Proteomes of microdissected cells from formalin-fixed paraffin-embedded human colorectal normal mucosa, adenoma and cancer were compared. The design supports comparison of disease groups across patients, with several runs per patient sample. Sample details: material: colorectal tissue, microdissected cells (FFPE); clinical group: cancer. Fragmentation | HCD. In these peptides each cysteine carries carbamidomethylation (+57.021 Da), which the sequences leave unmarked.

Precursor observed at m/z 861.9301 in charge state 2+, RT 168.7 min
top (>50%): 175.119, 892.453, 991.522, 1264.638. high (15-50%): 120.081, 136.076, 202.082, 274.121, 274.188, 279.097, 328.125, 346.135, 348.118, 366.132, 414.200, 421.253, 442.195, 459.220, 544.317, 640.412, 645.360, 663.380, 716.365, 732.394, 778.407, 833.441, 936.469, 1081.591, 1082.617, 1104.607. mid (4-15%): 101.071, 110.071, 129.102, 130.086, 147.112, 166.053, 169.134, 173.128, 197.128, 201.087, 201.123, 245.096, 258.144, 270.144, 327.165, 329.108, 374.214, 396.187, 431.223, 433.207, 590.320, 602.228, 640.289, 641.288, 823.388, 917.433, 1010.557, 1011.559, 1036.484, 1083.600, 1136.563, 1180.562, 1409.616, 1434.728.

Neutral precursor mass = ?
Taking the proton mass 1.00728 off the m/z and then multiplying by 2 gives 1721.846 Da.

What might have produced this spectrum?
SNSGLCIVNDELFVR - very strong

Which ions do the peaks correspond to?
m/z 120.081: imm(F)
m/z 175.119: y1
m/z 202.082: b2
m/z 258.144: SGL internal
m/z 274.121: LC internal
m/z 274.188: y2
m/z 328.125: b4-H2O
m/z 329.108: b4-NH3
m/z 346.135: b4
m/z 421.253: y3
m/z 431.223: a5
m/z 442.195: b5-NH3
m/z 459.220: b5
m/z 602.228: b6-NH3
m/z 663.380: y5
m/z 778.407: y6
m/z 892.453: y7
m/z 991.522: y8
m/z 1104.607: y9
m/z 1264.638: y10
m/z 1434.728: y12

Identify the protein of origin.
Nuclear RNA export factor 1 (NXF1, Q9UBU9), residues 523 to 537.

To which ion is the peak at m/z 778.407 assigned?
Peak at m/z 778.407, assigned y6: the last 6 residues (DELFVR), charge 1+.

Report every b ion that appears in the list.
b2, b4 and b5.